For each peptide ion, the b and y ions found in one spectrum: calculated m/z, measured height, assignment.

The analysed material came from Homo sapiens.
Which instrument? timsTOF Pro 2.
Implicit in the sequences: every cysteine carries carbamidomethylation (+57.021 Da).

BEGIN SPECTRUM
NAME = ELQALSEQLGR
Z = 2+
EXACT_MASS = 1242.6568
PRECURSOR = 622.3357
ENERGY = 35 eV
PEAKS
[243.134,46] "b2"
[345.224,51] "y3"
[442.230,74] "b4"
[602.326,100] "y5"
[689.358,49] "y6"
[802.442,69] "y7"
[873.479,44] "y8"
[1001.537,30] "y9"
END SPECTRUM

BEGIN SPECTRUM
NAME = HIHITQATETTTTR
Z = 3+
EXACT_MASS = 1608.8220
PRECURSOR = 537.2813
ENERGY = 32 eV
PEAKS
[251.150,67] "b2"
[301.674,100] "b5(2+)"
[365.703,33] "b6(2+)"
[377.214,72] "y3"
[388.209,59] "b3"
[478.262,92] "y4"
[501.293,12] "b4"
[579.310,96] "y5"
[708.352,100] "y6"
[730.399,32] "b6"
[809.400,75] "y7"
[880.437,54] "y8"
[1008.496,39] "y9"
END SPECTRUM

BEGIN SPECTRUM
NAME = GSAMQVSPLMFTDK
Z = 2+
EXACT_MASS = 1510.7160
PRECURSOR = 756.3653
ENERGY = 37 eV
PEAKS
[216.098,100] "b3"
[262.140,51] "y2"
[347.138,37] "b4"
[363.187,24] "y3"
[475.197,44] "b5"
[510.256,38] "y4"
[574.265,26] "b6"
[641.296,33] "y5"
[661.297,12] "b7"
[754.380,29] "y6"
[758.350,11] "b8"
[851.433,70] "y7"
[938.465,30] "y8"
[1002.475,25] "b10"
[1037.534,6] "y9"
[1149.543,29] "b11"
[1165.592,22] "y10"
[1296.633,22] "y11"
END SPECTRUM

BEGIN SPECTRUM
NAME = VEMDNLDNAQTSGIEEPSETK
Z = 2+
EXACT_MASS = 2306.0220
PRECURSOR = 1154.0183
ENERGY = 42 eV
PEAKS
[475.186,39] "b4"
[561.288,100] "y5"
[690.330,76] "y6"
[819.373,65] "y7"
[989.479,51] "y9"
[1488.663,57] "b14"
END SPECTRUM

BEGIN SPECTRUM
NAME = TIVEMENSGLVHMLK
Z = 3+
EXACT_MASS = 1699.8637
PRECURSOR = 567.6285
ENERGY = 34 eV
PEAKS
[391.237,33] "y3"
[442.755,34] "y8(2+)"
[528.296,57] "y4"
[574.291,35] "b5"
[627.365,50] "y5"
[629.818,42] "y11(2+)"
[694.339,36] "y12(2+)"
[740.449,57] "y6"
[797.470,52] "y7"
[884.502,100] "y8"
[998.545,36] "y9"
[1127.588,13] "y10"
[1258.628,26] "y11"
END SPECTRUM

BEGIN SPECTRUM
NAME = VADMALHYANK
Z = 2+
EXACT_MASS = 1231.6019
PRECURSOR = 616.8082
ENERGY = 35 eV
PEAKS
[261.156,29] "y2"
[286.140,60] "b3"
[332.193,39] "y3"
[417.180,5] "b4"
[488.217,29] "b5"
[495.256,81] "y4"
[601.301,8] "b6"
[632.315,100] "y5"
[738.360,15] "b7"
[745.399,78] "y6"
[816.436,72] "y7"
[901.424,12] "b8"
[947.477,39] "y8"
[972.461,6] "b9"
[1062.504,72] "y9"
[1086.504,4] "b10"
[1133.541,22] "y10"
END SPECTRUM

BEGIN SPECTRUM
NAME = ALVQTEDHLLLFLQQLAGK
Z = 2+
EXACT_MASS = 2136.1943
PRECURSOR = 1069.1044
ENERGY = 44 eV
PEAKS
[757.457,100] "y7"
[904.525,26] "y8"
[1007.516,14] "b9"
[1120.600,53] "b10"
[1233.684,62] "b11"
[1380.752,44] "b12"
[1495.863,69] "y13"
END SPECTRUM

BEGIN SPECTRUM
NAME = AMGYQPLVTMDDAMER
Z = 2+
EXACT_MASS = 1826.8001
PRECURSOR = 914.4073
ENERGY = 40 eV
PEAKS
[203.085,27] "b2"
[260.106,18] "b3"
[304.162,39] "y2"
[423.170,37] "b4"
[435.202,24] "y3"
[506.239,9] "y4"
[551.228,100] "b5"
[621.266,12] "y5"
[648.281,11] "b6"
[736.293,17] "y6"
[761.365,20] "b7"
[860.433,24] "b8"
[867.333,20] "y7"
[961.481,12] "b9"
[968.381,48] "y8"
[1067.450,47] "y9"
[1180.534,14] "y10"
[1207.549,17] "b11"
[1277.586,75] "y11"
[1322.576,4] "b12"
[1405.645,19] "y12"
[1568.708,2] "y13"
END SPECTRUM

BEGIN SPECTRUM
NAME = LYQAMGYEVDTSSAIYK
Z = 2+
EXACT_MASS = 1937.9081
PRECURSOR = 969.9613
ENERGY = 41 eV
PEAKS
[277.155,60] "b2"
[405.213,100] "b3"
[476.250,46] "b4"
[494.297,20] "y4"
[607.291,35] "b5"
[664.312,60] "b6"
[769.409,34] "y7"
[827.376,40] "b7"
[884.436,49] "y8"
[983.504,48] "y9"
[1112.547,11] "y10"
[1271.561,9] "b11"
[1275.610,44] "y11"
[1332.632,49] "y12"
[1463.672,33] "y13"
[1516.662,38] "b14"
END SPECTRUM

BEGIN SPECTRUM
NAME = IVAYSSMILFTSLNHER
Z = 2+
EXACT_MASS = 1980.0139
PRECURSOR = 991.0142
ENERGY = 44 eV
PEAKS
[284.197,65] "b3"
[441.220,49] "y3"
[447.260,60] "b4"
[534.292,51] "b5"
[555.263,100] "y4"
[621.324,49] "b6"
[668.347,60] "y5"
[752.365,59] "b7"
[755.379,16] "y6"
[856.427,41] "y7"
[865.449,52] "b8"
[978.533,37] "b9"
[1003.496,33] "y8"
[1116.580,62] "y9"
[1229.664,20] "y10"
[1360.704,28] "y11"
[1534.768,27] "y13"
END SPECTRUM

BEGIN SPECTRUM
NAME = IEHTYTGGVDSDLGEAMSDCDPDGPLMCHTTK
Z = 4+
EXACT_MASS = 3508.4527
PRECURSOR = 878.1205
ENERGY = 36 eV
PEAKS
[349.208,40] "y3"
[479.735,58] "b9(2+)"
[494.241,33] "y8(2+)"
[522.752,44] "y9(2+)"
[537.249,38] "b10(2+)"
[580.765,65] "b11(2+)"
[628.792,30] "y11(2+)"
[638.278,20] "b12(2+)"
[644.304,30] "b5"
[646.298,23] "y5"
[694.820,37] "b13(2+)"
[723.331,96] "b14(2+)"
[745.352,29] "b6"
[766.321,33] "y13(2+)"
[777.338,31] "y6"
[787.852,29] "b15(2+)"
[802.373,27] "b7"
[823.371,42] "b16(2+)"
[823.834,23] "y14(2+)"
[859.394,21] "b8"
[867.350,45] "y15(2+)"
[888.891,27] "b17(2+)"
[932.870,74] "y16(2+)"
[958.463,39] "b9"
[968.389,44] "y17(2+)"
[987.475,20] "y8"
[1032.910,25] "y18(2+)"
[1044.496,34] "y9"
[1061.421,100] "y19(2+)"
[1073.490,31] "b10"
[1117.963,36] "y20(2+)"
[1159.523,7] "y10"
[1175.476,44] "y21(2+)"
[1175.976,12] "b22(2+)"
[1218.992,24] "y22(2+)"
[1256.576,16] "y11"
[1275.549,28] "b12"
[1276.506,31] "y23(2+)"
[1371.603,20] "y12"
[1445.654,29] "b14"
[1531.634,23] "y13"
END SPECTRUM